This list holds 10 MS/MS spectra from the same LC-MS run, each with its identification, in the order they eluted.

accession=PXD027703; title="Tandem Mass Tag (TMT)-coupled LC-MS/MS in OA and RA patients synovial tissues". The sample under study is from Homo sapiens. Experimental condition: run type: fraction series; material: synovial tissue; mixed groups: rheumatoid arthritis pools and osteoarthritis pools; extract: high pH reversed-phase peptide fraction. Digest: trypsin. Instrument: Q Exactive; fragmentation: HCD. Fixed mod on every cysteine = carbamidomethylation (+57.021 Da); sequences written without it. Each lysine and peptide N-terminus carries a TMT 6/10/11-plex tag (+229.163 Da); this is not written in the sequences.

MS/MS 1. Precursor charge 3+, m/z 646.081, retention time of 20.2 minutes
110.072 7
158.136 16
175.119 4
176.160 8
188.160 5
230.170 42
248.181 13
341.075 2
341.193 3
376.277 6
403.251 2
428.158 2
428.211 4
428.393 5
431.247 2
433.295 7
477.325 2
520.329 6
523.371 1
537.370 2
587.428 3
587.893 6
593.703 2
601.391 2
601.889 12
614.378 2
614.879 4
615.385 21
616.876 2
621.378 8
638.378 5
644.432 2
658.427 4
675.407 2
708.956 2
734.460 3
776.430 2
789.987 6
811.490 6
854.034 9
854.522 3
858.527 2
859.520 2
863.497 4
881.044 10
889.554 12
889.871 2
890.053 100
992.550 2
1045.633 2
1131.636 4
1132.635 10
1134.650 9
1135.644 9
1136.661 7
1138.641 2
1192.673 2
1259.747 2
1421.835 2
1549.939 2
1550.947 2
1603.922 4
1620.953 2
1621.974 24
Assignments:
whole tag 230.170
y1+ 376.277
y2+ 433.295
y3+ 520.329
b3++ 537.370
b1+ 587.428
b4++ 601.889
y4+ 621.378
b5++ 658.427
y8++ 675.407
b6++ 708.956
y5+ 734.460
y6+ 863.497
y7+ 992.550
Ranked matches:
  KKEEITSGK | fairly high, 90%

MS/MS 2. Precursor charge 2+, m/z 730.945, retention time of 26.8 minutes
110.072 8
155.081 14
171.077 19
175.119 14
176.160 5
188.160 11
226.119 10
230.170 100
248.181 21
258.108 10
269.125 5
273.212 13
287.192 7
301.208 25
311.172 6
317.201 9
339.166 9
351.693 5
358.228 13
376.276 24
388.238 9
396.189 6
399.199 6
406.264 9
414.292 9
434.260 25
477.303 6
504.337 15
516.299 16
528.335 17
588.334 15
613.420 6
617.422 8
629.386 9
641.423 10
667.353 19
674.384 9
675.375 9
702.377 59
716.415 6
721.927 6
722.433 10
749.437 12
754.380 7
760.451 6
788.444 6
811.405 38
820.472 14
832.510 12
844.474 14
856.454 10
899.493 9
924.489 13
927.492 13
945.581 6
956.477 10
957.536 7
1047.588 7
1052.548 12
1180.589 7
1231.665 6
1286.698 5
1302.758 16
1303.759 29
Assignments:
whole tag 230.170
a1+ 273.212
b1+ 301.208
y1+ 376.276
b2+ 414.292
y2+ 504.337
b3+ 528.335
a4+ 613.420
b4+ 641.423
prec-NH3++ 722.433
y5+ 749.437
y6+ 820.472
Ranked matches:
  AINIAGTSQK | high, 99%

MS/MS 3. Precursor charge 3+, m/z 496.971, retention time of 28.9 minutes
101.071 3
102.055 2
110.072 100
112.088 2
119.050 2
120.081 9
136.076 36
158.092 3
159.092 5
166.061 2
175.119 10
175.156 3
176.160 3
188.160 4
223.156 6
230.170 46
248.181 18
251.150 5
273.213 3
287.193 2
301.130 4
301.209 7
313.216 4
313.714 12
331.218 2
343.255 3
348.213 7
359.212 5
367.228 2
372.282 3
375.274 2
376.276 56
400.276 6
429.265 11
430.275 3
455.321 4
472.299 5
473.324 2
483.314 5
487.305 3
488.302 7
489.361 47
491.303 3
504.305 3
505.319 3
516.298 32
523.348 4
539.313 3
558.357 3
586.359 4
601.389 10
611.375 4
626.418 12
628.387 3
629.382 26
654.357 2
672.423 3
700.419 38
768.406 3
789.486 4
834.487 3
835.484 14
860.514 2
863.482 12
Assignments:
immonium Q 101.071
immonium H 110.072
immonium Y 136.076
internal HL-CO 223.156
whole tag 230.170
internal HL 251.150
a1+ 273.213
internal YH 301.130
b1+ 301.209
y3++ 313.714
y1+ 376.276
b2+ 429.265
y6++ 487.305
a3+ 488.302
y2+ 489.361
b3+ 516.298
a4+ 601.389
b4-H2O+ 611.375
y3+ 626.418
b4+ 629.382
a5+ 672.423
b5+ 700.419
y4+ 789.486
a6+ 835.484
y5+ 860.514
b6+ 863.482
Ranked matches:
  AQSIAYHLK | high, 99%

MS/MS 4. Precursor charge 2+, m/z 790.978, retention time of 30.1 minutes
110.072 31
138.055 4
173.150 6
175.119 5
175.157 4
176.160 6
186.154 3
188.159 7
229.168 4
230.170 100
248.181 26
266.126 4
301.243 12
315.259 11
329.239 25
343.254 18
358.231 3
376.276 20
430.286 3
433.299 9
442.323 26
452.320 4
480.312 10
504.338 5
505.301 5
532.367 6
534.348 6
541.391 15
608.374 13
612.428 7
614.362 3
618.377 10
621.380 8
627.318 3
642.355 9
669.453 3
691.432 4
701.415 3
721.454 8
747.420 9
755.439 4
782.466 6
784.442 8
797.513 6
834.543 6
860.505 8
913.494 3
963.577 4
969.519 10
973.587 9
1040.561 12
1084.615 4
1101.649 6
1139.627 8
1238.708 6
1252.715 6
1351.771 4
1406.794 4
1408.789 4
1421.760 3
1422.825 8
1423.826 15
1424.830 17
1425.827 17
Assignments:
immonium H 110.072
whole tag 230.170
a1+ 315.259
b1+ 343.254
y1+ 376.276
a2+ 452.320
b2+ 480.312
y2+ 504.338
b3+ 608.374
y3+ 618.377
b4+ 721.454
y4+ 747.420
prec-NH3++ 782.466
b5+ 834.543
y5+ 860.505
b6+ 963.577
y6+ 973.587
y7-NH3+ 1084.615
y7+ 1101.649
y8+ 1238.708
Ranked matches:
  LHQLLENQK | high, 99%

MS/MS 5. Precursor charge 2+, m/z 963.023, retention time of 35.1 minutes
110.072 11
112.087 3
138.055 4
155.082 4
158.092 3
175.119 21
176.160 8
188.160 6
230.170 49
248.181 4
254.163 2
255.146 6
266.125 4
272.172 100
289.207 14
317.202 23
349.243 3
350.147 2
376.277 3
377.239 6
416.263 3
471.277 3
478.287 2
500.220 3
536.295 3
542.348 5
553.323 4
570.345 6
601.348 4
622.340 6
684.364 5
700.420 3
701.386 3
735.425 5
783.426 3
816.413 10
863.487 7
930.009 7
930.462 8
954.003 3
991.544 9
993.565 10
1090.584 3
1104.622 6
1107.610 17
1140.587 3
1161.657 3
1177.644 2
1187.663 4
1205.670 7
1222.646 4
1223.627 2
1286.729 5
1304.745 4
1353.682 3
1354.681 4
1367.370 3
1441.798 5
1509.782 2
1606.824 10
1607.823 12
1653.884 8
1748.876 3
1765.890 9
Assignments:
immonium H 110.072
immonium R-NH3 112.087
y1-NH3+ 158.092
y1+ 175.119
whole tag 230.170
y2-H2O+ 254.163
y2-NH3+ 255.146
y2+ 272.172
a1+ 349.243
internal HPD 350.147
b1+ 377.239
b2+ 478.287
b4+ 622.340
b5+ 735.425
b6+ 863.487
b7+ 991.544
b8+ 1104.622
b9-H2O+ 1187.663
b9+ 1205.670
b10-H2O+ 1286.729
b10+ 1304.745
b11+ 1441.798
b13+ 1653.884
Ranked matches:
  FTGSLQQLTVHPDPR | high, 99%

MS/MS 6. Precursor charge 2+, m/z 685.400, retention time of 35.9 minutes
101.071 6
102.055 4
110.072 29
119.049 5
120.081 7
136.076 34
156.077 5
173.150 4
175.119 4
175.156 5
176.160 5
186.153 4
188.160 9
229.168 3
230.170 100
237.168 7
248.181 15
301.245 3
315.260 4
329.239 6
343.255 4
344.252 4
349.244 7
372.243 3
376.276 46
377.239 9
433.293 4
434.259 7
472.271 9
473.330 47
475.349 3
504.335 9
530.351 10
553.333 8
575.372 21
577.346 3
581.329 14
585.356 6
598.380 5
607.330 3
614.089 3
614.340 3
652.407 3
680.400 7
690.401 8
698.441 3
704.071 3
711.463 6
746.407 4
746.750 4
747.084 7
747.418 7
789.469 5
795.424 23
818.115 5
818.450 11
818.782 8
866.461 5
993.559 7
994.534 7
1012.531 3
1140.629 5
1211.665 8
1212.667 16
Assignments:
immonium Q 101.071
immonium F 120.081
whole tag 230.170
a1+ 349.244
y1+ 376.276
b1+ 377.239
b2+ 434.259
y2+ 504.335
a3+ 553.333
y3+ 575.372
b3+ 581.329
a4+ 652.407
b4+ 680.400
y4+ 690.401
y5+ 789.469
b5+ 795.424
b6+ 866.461
y7+ 993.559
Ranked matches:
  FGFVDAQK | high, 99%

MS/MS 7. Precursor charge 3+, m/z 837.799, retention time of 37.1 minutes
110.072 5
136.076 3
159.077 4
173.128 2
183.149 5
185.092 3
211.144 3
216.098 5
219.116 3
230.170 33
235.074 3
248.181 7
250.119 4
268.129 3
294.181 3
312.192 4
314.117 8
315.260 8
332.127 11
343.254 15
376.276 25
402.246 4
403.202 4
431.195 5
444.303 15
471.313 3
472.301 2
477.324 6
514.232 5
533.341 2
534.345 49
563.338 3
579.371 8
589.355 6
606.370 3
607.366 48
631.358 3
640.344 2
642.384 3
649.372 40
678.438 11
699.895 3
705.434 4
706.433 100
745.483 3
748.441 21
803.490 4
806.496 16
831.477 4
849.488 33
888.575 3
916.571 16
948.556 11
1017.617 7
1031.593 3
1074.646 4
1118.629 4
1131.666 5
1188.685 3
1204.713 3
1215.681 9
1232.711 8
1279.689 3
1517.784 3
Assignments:
immonium Y 136.076
internal TG 159.077
internal PI-CO 183.149
internal PS 185.092
internal PI 211.144
internal TGG 216.098
whole tag 230.170
internal SM[Oxidation] 235.074
internal PIT-H2O 294.181
internal PIT 312.192
internal PSM[Oxidation]-H2O 314.117
a1+ 315.260
internal PSM[Oxidation] 332.127
b1+ 343.254
y1+ 376.276
internal PSM[Oxidation]V 431.195
b2+ 444.303
y2+ 477.324
y3+ 534.345
a3+ 579.371
b3-H2O+ 589.355
b3+ 607.366
y4-H2O+ 631.358
y10++ 640.344
y4+ 649.372
a4+ 678.438
b4+ 706.433
y5+ 748.441
b5+ 803.490
y6-H2O+ 831.477
y6+ 849.488
a6+ 888.575
b6+ 916.571
y7+ 948.556
b7+ 1017.617
y8-CH4SO+ 1031.593
b8+ 1074.646
y9-CH4SO+ 1118.629
b9+ 1131.666
a10+ 1204.713
y10-CH4SO+ 1215.681
b10+ 1232.711
Ranked matches:
  ITYVPITGGTPSM[Oxidation]VTVDGTK | high, 99%

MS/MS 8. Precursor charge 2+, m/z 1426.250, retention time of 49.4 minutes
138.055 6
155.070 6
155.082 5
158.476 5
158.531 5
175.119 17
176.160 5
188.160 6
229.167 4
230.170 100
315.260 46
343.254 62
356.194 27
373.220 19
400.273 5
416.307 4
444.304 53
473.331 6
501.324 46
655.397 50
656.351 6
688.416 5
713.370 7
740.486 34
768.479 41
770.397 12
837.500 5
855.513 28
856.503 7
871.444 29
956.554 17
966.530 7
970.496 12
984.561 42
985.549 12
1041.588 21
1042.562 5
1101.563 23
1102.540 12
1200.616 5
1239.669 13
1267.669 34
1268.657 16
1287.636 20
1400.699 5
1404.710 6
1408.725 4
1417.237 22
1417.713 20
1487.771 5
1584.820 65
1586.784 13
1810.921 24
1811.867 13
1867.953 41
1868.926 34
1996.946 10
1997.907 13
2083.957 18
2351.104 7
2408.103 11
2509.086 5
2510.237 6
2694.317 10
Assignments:
internal GP 155.082
y1+ 175.119
whole tag 230.170
a1+ 315.260
b1+ 343.254
y3-NH3+ 356.194
y3+ 373.220
a2+ 416.307
b2+ 444.304
a3+ 473.331
b3+ 501.324
b5+ 655.397
y5+ 656.351
y6+ 713.370
a6+ 740.486
b6+ 768.479
y7+ 770.397
b7-H2O+ 837.500
b7+ 855.513
y8+ 871.444
b8-H2O+ 966.530
y9+ 970.496
b8+ 984.561
b9+ 1041.588
y10+ 1101.563
y11+ 1200.616
b11+ 1267.669
y12+ 1287.636
prec-H2O++ 1417.237
prec-NH3++ 1417.713
y14+ 1487.771
y15+ 1584.820
y17+ 1810.921
y18+ 1867.953
y19+ 1996.946
Ranked matches:
  LTGPGLSEGPEPSISVMVTGGPWPTR | high, 99%

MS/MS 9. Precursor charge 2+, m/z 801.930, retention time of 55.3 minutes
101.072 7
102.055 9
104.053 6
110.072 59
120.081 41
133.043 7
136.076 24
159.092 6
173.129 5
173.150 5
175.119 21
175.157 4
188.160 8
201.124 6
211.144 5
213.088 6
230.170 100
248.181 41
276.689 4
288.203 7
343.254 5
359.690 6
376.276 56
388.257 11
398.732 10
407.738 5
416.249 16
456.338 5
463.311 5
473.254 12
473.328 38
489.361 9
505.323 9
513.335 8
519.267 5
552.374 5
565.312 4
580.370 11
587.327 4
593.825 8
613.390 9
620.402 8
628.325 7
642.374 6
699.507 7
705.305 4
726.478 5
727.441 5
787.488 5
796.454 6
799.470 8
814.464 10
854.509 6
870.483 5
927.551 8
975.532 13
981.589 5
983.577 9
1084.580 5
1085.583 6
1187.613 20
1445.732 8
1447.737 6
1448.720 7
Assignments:
immonium E 102.055
immonium M 104.053
immonium W 159.092
y1+ 175.119
whole tag 230.170
a1+ 388.257
b1+ 416.249
y4+ 519.267
b3+ 628.325
b5+ 854.509
y8+ 975.532
b7+ 1084.580
b7+ isotope 1085.583
y10+ 1187.613
Ranked matches:
  WPDLLTEMVNR | fairly high, 90%

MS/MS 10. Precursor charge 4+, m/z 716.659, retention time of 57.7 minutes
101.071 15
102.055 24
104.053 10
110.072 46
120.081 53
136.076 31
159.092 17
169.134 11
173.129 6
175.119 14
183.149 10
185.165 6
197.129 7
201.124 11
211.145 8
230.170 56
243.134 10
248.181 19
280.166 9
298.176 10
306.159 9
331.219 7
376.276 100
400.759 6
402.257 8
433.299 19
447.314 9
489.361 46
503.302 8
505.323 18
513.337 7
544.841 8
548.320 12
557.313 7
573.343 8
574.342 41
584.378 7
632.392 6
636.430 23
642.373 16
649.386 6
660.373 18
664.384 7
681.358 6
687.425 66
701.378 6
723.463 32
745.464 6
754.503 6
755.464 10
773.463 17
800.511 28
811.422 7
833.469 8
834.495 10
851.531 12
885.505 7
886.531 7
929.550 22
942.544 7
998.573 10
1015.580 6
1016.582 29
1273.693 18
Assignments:
immonium Q 101.071
immonium E 102.055
immonium F 120.081
internal LS-CO 173.129
internal PL-CO 183.149
internal LS 201.124
internal PL 211.145
whole tag 230.170
internal LE 243.134
internal SPL-H2O 280.166
internal SPL 298.176
b1+ 331.219
y1+ 376.276
b2+ 402.257
y2+ 489.361
b3+ 503.302
b4+ 574.342
y3+ 636.430
b5+ 687.425
y4+ 723.463
b6+ 800.511
y5-NH3+ 834.495
b7+ 929.550
b8-H2O+ 998.573
b8+ 1016.582
Ranked matches:
  TATALLESPLSATVEDALQSFLK | high, 99%